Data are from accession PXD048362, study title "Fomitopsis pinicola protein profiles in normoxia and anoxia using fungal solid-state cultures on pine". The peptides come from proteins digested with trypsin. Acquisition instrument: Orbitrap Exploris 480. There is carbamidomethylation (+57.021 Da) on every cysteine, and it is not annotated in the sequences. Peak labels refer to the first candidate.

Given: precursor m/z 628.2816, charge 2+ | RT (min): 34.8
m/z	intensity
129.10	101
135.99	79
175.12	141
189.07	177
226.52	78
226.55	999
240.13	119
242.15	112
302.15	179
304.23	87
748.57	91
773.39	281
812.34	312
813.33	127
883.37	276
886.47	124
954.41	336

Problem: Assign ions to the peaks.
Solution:
* 954.41 = y8
* 812.34 = y6
* 883.37 = y7
* 302.15 = b3
* 189.07 = b2
* 175.12 = y1
* 242.15 = int GIA

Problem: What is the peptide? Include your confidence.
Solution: MGIAAYNAECR
Conf.: 99%

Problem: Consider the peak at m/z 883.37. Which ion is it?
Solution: m/z 883.37 is due to y7, that is, the last 7 residues (AYNAECR), charge 1+.

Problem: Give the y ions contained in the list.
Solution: y1, y6, y7 and y8.

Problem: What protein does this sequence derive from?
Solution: Isoleucine--tRNA ligase, cytoplasmic (DAEQUDRAFT_724656, A0A165RLI3, Daedalea quercina), residues 114 to 124; the same sequence is also encoded elsewhere (other genes: 1).

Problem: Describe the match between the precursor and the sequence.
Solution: The calculated value is m/z 628.2815, and the resulting error is +0.1 ppm.